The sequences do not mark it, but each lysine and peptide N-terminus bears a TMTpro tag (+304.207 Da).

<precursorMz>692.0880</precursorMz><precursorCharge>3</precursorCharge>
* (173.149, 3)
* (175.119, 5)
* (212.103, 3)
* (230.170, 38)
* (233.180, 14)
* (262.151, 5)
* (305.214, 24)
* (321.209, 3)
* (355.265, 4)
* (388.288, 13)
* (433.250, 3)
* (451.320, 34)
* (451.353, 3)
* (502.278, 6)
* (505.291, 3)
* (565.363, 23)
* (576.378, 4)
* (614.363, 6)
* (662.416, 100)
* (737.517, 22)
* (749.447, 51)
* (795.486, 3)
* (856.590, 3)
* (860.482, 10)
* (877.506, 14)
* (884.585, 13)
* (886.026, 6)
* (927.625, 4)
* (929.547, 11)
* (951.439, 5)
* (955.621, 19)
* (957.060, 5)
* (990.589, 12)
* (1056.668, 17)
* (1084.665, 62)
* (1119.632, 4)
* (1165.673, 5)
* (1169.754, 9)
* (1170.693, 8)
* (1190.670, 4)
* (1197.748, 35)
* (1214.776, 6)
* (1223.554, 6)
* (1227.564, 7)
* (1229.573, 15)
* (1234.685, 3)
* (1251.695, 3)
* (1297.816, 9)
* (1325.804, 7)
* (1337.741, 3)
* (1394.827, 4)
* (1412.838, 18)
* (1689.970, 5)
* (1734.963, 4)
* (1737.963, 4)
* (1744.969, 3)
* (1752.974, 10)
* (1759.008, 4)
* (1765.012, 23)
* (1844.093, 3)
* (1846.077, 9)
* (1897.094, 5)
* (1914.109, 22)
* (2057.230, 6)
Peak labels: y1 +K (451.320) | y2 +N (565.363) | y3 +P (662.416) | y4 +S (749.447) | y5 +Q (877.506) | y6 +L (990.589) | y7 +E (1119.632) | y8 +A (1190.670) | y9 +F (1337.741) | b1 +K (737.517) | b2 +F (884.585) | b3 +A (955.621) | b4 +E (1084.665) | b5 +L (1197.748) | b6 +Q (1325.804) | b7 +S (1412.838) | y5-NH3 (860.482) | b7-H2O (1394.827) | a2 (856.590) | a3 (927.625) | a4 (1056.668) | a5 (1169.754) | a6 (1297.816) | internal-PN (212.103) | whole tag (305.214)
Call: KFAELQSPNK (confident, 99%)
PTMs: only the fixed ones
Calculated monoisotopic mass: 2073.2404 Da
Explained intensity: 64%
Backbone bonds with an ion: 9 of 9
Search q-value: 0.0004
Species: Mus musculus

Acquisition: Biological source: Mus musculus. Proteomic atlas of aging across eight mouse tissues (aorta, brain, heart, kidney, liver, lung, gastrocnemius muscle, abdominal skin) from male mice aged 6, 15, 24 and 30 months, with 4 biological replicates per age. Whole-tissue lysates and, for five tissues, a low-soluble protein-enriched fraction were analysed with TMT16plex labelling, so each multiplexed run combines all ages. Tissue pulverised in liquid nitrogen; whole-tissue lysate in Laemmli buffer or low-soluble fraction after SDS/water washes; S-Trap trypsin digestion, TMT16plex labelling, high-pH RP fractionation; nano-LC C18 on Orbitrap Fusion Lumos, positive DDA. The sample: strain: C57BL/6J; genotype: wild type; mixed in run: ages 6, 15, 24 and 30 months. Proteolysis: trypsin. Tandem mass spectra were obtained on Orbitrap Fusion Lumos.